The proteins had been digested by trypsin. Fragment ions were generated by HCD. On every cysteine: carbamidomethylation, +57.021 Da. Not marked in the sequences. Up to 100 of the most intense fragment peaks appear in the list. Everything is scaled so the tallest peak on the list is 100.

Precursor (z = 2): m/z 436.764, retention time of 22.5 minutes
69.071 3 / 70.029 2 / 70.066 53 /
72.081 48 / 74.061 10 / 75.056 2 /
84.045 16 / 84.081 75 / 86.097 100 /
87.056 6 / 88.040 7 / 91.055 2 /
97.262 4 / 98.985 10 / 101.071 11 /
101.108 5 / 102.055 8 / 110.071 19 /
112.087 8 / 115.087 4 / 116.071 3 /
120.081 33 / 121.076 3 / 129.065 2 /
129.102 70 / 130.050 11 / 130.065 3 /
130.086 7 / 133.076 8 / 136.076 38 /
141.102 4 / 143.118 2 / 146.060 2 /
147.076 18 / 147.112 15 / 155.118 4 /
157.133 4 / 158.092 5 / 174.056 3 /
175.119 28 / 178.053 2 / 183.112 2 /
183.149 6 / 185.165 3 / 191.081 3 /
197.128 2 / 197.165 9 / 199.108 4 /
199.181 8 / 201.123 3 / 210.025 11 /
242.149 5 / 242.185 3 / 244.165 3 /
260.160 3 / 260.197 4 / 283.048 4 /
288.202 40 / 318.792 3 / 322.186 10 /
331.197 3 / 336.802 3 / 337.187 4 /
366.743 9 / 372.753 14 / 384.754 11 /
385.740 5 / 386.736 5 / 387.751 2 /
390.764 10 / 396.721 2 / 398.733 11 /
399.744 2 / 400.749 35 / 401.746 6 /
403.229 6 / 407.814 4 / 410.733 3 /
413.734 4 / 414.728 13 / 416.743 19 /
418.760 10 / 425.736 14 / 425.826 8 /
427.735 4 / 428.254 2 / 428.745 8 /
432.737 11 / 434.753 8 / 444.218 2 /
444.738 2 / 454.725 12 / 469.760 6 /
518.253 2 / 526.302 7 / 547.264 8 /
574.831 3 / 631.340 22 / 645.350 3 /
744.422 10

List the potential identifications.
KILDDLR, probability 99%

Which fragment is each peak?
86.10: immonium L/I | 84.08: immonium K-NH3 | 288.20: y2 | 175.12: y1 | 631.34: y5 | 744.42: y6 | 112.09: immonium R-NH3 | 88.04: immonium D | 403.23: y3 | 158.09: y1-NH3 | 101.11: a1 | 242.19: b2 | 428.25: precursor-NH3++ | 518.25: y4

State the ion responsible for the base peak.
Ion immonium L/I is the peak at m/z 86.097: the immonium ion of leucine or isoleucine.